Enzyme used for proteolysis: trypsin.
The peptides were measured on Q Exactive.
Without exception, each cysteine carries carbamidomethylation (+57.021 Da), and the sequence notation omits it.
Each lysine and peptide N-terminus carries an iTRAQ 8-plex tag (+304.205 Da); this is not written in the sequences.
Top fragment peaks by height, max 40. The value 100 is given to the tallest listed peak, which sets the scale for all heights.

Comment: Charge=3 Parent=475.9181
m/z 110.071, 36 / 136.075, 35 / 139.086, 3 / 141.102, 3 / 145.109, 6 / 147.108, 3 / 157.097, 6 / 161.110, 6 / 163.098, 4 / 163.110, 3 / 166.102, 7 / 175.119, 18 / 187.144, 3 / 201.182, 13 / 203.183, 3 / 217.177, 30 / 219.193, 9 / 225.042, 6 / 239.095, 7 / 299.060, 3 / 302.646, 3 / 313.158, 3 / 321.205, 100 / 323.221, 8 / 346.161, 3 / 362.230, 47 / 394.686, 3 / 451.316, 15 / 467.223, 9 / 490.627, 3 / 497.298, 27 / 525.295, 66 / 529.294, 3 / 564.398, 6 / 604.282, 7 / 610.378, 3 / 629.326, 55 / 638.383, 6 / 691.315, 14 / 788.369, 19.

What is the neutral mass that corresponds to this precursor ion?
The m/z less the proton mass (1.00728), all multiplied by 3, is 1424.732 Da.

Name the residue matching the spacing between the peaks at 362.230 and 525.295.
A difference of 163.065 is observed; it matches tyrosine (Y), residue mass 163.063.

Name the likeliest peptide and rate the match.
  GYLPSHYER - confident, 99%

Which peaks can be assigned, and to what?
110.071: H immonium, 136.075: Y immonium, 175.119: y1, 302.646: y4++, 346.161: y5++, 362.230: b1, 394.686: y6++, 467.223: y3, 497.298: a2, 525.295: b2, 604.282: y4, 610.378: a3, 638.383: b3, 691.315: y5, 788.369: y6